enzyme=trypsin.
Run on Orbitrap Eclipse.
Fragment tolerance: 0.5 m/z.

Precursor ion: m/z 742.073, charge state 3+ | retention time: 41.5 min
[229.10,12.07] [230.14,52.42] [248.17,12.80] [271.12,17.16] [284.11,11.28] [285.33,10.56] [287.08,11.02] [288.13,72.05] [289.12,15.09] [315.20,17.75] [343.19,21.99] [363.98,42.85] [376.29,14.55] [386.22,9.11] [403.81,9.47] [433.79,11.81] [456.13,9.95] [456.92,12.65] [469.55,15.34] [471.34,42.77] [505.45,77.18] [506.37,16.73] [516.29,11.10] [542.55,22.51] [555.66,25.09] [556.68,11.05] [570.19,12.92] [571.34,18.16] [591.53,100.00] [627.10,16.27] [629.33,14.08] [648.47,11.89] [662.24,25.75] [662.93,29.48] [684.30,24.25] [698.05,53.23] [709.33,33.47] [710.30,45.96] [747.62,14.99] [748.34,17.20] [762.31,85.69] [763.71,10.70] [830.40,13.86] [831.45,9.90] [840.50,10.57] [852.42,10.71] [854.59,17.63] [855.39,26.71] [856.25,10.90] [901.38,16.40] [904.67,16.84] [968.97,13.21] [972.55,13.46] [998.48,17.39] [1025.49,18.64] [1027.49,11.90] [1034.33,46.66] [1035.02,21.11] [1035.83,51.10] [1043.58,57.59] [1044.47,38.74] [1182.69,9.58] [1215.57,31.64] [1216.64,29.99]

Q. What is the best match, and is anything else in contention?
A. (tmt)-LQVRPADGDAAAQWVEIR
Certainty: 99%

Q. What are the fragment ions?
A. {"y2-NH3": 271.12, "y2": 288.13, "a1": 315.20, "b1": 343.19, "b4^2": 363.98, "b2": 471.34, "b7^2": 505.45, "y4": 516.29, "b9^2": 591.53, "b10^2": 627.10, "b11^2": 662.24, "b12^2": 698.05, "b13^2": 762.31, "y6": 830.40, "b14^2": 855.39, "y7": 901.38, "b15^2": 904.67, "b16^2": 968.97, "y8": 972.55, "b17^2 or y9-H2O": 1025.49, "y9": 1043.58, "y9 M+1": 1044.47, "y11": 1215.57, "y11 M+1": 1216.64}

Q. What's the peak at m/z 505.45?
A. That's b7^2 at m/z 505.45, in other words the first 7 residues (LQVRPAD), charge 2+.